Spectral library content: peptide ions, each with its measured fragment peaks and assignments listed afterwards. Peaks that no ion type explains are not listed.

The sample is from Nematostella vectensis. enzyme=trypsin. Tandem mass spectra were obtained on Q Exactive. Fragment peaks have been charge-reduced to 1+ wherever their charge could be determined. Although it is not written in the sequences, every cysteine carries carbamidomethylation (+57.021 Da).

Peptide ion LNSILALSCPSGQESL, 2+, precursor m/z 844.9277
132.102 164 y1
201.123 55 y2-H2O
219.134 273 y2
228.134 150 b2
297.156 313 b3-H2O
298.212 60 int. ILA
315.165 300 b3
345.124 31 int. SCP
348.175 46 y3
370.171 283 int. PSGQ
385.244 70 int. SILA
402.160 36 int. SGQE
410.240 182 b4-H2O
411.297 34 int. ILAL
428.251 167 b4
499.215 298 int. PSGQE
586.247 144 int. PSGQES
594.361 128 b6-H2O
595.347 165 b6-NH3
612.376 68 b6
699.327 49 y7-H2O
700.315 65 y7-NH3
708.431 39 b7-NH3
717.340 999 y7
725.450 53 b7
859.361 77 y8-H2O
877.365 283 y8
964.404 135 y9
1059.475 42 y10-H2O
1077.474 37 y10
Chance of being right: 0.95
Competing matches: LNSIALLSCPSGQESL 0.05

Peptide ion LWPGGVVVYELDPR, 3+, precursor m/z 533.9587
136.076 216 Y immonium
159.092 101 W immonium
175.119 177 y1
212.103 68 int. PGG
255.146 31 y2-NH3
272.172 999 y2
300.171 80 b2
311.171 193 int. PGGV
410.240 149 int. PGGVV
500.282 29 y4
509.308 55 int. PGGVVV
610.340 47 b6
629.330 97 y5
709.401 67 b7
792.387 107 y6
891.455 57 y7
990.515 26 y8
Chance of being right: 0.90

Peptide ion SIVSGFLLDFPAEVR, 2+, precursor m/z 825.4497
120.081 999 F immonium
173.129 594 a2
175.119 458 y1
201.123 646 b2
300.191 94 b3
571.315 121 y5
718.390 846 y6
833.419 471 y7
946.497 541 y8
1059.583 427 y9
1350.714 543 y12
Chance of being right: 0.99

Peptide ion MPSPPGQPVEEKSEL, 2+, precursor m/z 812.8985
157.097 72 int. PS-CO
167.081 24 int. PS-H2O
185.092 71 int. PS
189.087 35 int. SE-CO
197.129 23 int. PV
201.105 67 a2
217.082 70 int. SE
229.101 84 b2
243.134 27 y2-H2O
283.140 30 int. PGQ
298.122 30 b3-H2O
316.132 182 b3
380.193 106 int. PPGQ
413.185 27 b4
455.214 44 int. PVEE
476.272 58 y4
564.279 25 int. PSPPGQ
576.310 29 int. PPGQPV
583.307 46 int. PVEEK
605.314 31 y5
670.338 20 int. PVEEKS
673.824 26 b13-H2O²⁺
695.317 148 b7
734.355 47 y6
747.371 86 y14²⁺
891.439 56 b9
930.479 193 y8
1020.480 40 b10
1115.557 36 y10
1149.528 53 b11
1212.610 208 y11
1291.650 44 y12-H2O
1309.664 999 y12
1378.677 36 y13-H2O
1396.697 162 y13
Chance of being right: 0.99